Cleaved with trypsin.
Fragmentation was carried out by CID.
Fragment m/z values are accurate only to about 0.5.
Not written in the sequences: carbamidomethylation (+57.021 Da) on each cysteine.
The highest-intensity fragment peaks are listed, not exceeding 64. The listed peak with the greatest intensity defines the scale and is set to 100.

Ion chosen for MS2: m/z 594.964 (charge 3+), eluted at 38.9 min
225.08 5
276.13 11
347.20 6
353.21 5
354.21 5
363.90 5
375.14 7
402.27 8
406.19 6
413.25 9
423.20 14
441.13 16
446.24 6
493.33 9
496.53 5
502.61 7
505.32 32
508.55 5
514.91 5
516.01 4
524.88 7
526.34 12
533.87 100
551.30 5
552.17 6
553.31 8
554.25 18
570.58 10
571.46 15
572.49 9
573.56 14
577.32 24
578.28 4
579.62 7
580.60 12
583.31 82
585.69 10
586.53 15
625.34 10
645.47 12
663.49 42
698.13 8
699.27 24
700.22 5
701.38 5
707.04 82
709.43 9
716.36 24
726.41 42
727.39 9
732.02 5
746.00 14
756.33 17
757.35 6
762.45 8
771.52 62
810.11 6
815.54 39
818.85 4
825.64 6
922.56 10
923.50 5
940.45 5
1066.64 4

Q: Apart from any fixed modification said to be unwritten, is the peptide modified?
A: Modifications to report: none.

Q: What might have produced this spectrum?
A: {"QLESMQGPSVTVNHQK": 0.99}

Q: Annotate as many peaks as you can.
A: b2-NH3 = 225.08, b3-H2O = 353.21, b3-NH3 = 354.21, y6^2 = 363.90, y7^2 = 413.25, b4-NH3 = 441.13, y9^2 = 505.32, y4 = 526.34, y10^2 = 533.87, y5 = 625.34, y12^2 = 663.49, b6-H2O = 699.27, y13^2 = 707.04, y6-NH3 = 709.43, y6 = 726.41, y6 iso1 = 727.39, b14-H2O^2 = 746.00, b7-H2O = 756.33, y14^2 = 771.52, y7 = 825.64, b9-H2O = 940.45, y10 = 1066.64

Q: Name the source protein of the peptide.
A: 8-amino-7-oxononanoate synthase 1 (kbl, O31777), residues 26 to 41.

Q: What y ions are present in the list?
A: y4, y5, y6, y7, y9, y10, y12, y13 and y14.

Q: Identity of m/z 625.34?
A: The ion at m/z 625.34 is y5, corresponding to the last 5 residues (VNHQK), charge 1+.

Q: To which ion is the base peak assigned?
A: Assignment for m/z 533.87: y10^2, i.e. the last 10 residues (GPSVTVNHQK), charge 2+.